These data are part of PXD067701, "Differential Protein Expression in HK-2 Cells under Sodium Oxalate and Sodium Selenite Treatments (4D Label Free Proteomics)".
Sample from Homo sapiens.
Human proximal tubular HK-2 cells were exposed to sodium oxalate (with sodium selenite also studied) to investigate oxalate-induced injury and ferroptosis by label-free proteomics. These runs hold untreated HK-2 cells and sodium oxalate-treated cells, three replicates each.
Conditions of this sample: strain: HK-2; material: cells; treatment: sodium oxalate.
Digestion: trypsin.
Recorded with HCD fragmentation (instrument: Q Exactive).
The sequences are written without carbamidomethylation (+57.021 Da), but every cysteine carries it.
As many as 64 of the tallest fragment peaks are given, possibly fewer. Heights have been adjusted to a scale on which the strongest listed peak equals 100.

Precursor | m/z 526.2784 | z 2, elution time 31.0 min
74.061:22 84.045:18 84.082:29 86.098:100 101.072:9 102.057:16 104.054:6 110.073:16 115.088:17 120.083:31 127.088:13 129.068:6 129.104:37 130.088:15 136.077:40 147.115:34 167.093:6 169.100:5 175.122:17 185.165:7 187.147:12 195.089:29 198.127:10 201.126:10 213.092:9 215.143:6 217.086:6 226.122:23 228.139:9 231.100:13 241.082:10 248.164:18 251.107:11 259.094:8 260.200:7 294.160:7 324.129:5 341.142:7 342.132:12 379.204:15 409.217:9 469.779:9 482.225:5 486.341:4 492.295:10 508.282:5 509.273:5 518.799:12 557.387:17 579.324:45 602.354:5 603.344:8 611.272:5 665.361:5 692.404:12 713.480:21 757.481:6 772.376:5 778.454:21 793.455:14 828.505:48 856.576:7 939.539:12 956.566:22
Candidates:
#1 EETLSLMTK (very strong, 99%)
Mods: none
Elemental formula: C44H78N10O17S
Error: +14.8 ppm
Intensity explained: 44%
Bonds covered: 7 of 8
Protein match: DNA-dependent protein kinase catalytic subunit (PRKDC, P78527)
Organism: Homo sapiens
Interpreted peaks: T immonium (74.061) | E-H2O immonium (84.045) | K-NH3 immonium (84.082) | L/I immonium (86.098) | a1 (102.057) | M immonium (104.054) | y1-H2O (129.104) | y1-NH3 (130.088) | y1 (147.115) | a2 (231.100) | b2-H2O (241.082) | y2 (248.164) | b2 (259.094) | b3-H2O (342.132) | y3 (379.204) | y4 (492.295) | y5 (579.324) | y6 (692.404) | y7 (793.455)